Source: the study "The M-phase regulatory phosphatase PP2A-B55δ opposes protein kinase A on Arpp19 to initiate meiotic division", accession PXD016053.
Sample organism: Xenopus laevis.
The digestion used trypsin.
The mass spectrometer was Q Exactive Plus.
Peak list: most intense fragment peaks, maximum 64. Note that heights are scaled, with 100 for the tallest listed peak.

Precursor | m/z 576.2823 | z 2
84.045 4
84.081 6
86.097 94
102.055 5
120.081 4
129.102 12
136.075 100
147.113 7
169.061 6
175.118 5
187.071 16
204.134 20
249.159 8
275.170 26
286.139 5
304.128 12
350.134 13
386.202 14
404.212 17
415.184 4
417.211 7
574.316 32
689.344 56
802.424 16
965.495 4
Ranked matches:
#1 EGYIDGIEAGK (confidence 0.99)
Modified residues: none
Precursor mass error: -0.5 ppm
Share of listed intensity explained: 93%
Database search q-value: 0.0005
Order not fixed by the main ion series: E1-G2, G6-I7
Fragment assignments:
imm Y	136.075
imm L/I	86.097
y7	689.344
y6	574.316
y3	275.170
y2	204.134
y4	404.212
y8	802.424
b2	187.071
y4-H2O	386.202
b3	350.134
y1-H2O	129.102
y1	147.113
b2-H2O	169.061
imm K-NH3	84.081
internal IDG	286.139
a1	102.055
imm E-H2O	84.045
y9	965.495
internal DGIE	415.184